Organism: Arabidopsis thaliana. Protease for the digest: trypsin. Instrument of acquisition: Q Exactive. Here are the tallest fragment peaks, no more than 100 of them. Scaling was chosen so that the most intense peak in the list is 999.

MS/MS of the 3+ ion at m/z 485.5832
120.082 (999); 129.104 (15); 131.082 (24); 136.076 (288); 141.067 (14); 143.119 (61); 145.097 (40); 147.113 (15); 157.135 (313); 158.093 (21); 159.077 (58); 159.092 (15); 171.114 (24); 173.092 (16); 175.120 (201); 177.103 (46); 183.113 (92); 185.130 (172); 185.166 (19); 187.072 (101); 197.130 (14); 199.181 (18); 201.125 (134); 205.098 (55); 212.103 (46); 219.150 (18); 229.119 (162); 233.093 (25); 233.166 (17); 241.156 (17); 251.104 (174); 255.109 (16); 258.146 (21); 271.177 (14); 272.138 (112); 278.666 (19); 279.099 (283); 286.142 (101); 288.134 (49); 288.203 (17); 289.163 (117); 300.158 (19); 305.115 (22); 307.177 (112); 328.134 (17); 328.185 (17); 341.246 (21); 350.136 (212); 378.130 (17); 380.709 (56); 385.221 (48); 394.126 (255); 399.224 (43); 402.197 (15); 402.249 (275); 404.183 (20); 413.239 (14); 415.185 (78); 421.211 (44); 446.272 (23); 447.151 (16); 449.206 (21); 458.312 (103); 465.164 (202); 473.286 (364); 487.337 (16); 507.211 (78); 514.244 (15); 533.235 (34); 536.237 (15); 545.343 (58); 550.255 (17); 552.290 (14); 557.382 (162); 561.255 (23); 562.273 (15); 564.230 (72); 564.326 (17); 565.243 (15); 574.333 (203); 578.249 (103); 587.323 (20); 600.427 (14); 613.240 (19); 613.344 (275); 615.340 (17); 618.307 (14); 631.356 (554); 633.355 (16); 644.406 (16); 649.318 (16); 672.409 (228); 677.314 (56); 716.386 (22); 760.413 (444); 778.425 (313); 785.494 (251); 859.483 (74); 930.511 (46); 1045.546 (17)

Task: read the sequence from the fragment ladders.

Since the precursor at m/z 485.5832 has charge 3+, its neutral mass is 1453.728 Da.

Series: y; read from: C-terminus; start: water plus a proton (19.018):
y1 175.120: +156.102 = R
y2 289.163: +114.043 = N
y3 402.249: +113.086 = L/I
y4 473.286: +71.037 = A
y5 574.333: +101.047 = T
y6 631.356: +57.023 = G
y7 778.425: +147.069 = F
From: last y ion; to: whole peptide (MH+); difference: 676.31 = a gap that this step does not resolve

b ladder, starting at 1.007 for a proton, read from the N-terminus:
b2 229.119: +228.112 = possibly D + L/I, or E + V, or M + P (order not shown)
b4 507.211: +278.092 = possibly D + Y, or F + M, or M + M(+15.99) (order not shown)
b5 578.249: +71.038 = A
b6 677.314: +99.065 = V

Together the steps give {228.112}{278.092}AVFGTALNR, with each open stretch written as its mass. L stands for leucine or isoleucine, which have the same mass.

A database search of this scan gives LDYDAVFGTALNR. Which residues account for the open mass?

228.112 = LD (calculated 228.111)
278.092 = YD (calculated 278.090)
Peptide mass: 1453.720 Da (calculated).

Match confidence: 99%
Peak assignments: 175.120: y1 +R | 289.163: y2 +N | 402.249: y3 +L | 473.286: y4 +A | 574.333: y5 +T | 631.356: y6 +G | 778.425: y7 +F | 229.119: b2 +LD | 507.211: b4 +YD | 578.249: b5 +A | 677.314: b6 +V | 158.093: y1-NH3 | 272.138: y2-NH3 | 385.221: y3-NH3 | 278.666: y5-H2O 2+ | 613.344: y6-H2O | 307.177: y6-H2O 2+ | 760.413: y7-H2O | 380.709: y7-H2O 2+ | 859.483: y8-H2O | 1045.546: y10-H2O | 201.125: a2 | 550.255: a5 | 649.318: a6 | 131.082: GT-CO internal | 141.067: GT-H2O internal | 143.119: AV-CO internal | 145.097: TA-CO internal | 157.135: AL-CO internal | 159.077: GT internal | 171.114: AV internal | 173.092: TA internal | 177.103: FG-CO internal | 185.130: AL internal | 187.072: DA internal | 205.098: FG internal | 251.104: DY-CO internal | 279.099: DY internal | 286.142: DAV internal | 350.136: YDA internal | 394.126: DYD internal | 449.206: YDAV internal | 465.164: DYDA internal | 120.082: imm. F | 136.076: imm. Y